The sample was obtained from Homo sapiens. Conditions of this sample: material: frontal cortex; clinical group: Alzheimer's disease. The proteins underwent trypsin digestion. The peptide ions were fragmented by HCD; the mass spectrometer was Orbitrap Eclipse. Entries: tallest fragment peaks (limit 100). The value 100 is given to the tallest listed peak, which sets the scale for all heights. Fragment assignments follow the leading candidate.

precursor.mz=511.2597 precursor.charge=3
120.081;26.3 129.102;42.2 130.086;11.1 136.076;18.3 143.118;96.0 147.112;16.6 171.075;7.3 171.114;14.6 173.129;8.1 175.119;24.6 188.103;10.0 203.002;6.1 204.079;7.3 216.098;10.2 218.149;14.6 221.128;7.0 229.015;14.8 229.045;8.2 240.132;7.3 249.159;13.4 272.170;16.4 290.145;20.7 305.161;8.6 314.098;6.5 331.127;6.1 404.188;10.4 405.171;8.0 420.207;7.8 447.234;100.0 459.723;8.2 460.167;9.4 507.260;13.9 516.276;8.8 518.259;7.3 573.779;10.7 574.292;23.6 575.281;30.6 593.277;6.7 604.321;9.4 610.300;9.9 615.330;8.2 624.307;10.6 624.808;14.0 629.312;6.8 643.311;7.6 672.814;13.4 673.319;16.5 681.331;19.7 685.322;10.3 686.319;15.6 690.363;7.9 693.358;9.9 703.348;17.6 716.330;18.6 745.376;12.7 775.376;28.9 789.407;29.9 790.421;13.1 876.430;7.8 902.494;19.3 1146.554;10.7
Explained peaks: 147.112 y1 +K, 218.149 y2 +A, 604.321 y5 +KEE, 789.407 y7 +GQ, 902.494 y8 +L, 516.276 y9++ +E, 1146.554 y10 +D, 573.779 y10++, 624.307 y11++ +T, 681.331 y12++ +N, 171.114 b2 +GL, 129.102 y1-H2O, 130.086 y1-NH3, 507.260 y9-H2O++, 672.814 y12-NH3++, 143.118 a2, 460.167 internal-NTDE, 624.808 y11++ 13C, 673.319 y12-NH3++ 13C
Sequence: GLNTDELGQKEEAK
Match confidence: high
Modified residues: none
Mass error: +3.1 ppm
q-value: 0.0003
Protein: Spartin (SPART, Q8N0X7)
Protein's organism: Homo sapiens
Order not shown by the fragments: G1-L2, G8-Q9, K10-E12